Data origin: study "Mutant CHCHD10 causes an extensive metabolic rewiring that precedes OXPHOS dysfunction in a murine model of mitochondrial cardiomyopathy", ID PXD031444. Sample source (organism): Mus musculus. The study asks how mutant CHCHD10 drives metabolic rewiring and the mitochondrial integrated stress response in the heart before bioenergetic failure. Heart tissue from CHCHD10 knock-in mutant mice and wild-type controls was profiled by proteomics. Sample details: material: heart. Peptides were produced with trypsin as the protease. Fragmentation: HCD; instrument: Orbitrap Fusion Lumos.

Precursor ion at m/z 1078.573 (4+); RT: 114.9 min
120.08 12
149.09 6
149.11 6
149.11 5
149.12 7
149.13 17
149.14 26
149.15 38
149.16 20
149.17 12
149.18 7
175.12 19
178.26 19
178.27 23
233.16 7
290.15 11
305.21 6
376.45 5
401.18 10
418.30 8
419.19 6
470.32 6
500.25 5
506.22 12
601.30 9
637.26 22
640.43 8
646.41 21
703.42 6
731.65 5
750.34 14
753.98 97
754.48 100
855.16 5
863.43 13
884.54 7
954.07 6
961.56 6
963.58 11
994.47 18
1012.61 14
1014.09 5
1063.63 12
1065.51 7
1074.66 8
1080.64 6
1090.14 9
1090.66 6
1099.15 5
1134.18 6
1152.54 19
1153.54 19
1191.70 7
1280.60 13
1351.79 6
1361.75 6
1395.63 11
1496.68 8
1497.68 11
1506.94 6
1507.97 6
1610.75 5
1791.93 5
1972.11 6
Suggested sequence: [TMTpro]-LK[Succinyl]PAFIK[TMTpro]PYGTVTAANSSFLTDGASAMLIMSEDR, 90%
Matched intensity: 60% | Source protein: Trifunctional enzyme subunit beta, mitochondrial (Hadhb, Q99JY0) | Protein's organism: Mus musculus | Observed mass: 4310.263 Da | Order taken from the database: P3-F5, P8-V12, T13-A15, N16-L20, G23-A24
Fragment matches: 175.12 y1, 290.15 y2, 419.19 y3, 506.22 y4, 637.26 y5, 750.34 y6, 863.43 y7, 994.47 y8, 1065.51 y9, 1152.54 y10, 1280.60 y12, 1395.63 y13, 1496.68 y14, 418.30 b1, 646.41 b2, 961.56 b5, 1074.66 b6, 1506.94 b7, 753.98 b7^2+, 1012.61 b12^2+, 1134.18 b15^2+, 401.18 y3-H2O, 954.07 b11-H2O^2+, 1090.14 b14-NH3^2+, 120.08 imm. F, 305.21 tag ion, 754.48 b7^2+ isotope, 1153.54 y10 isotope, 1497.68 y14 isotope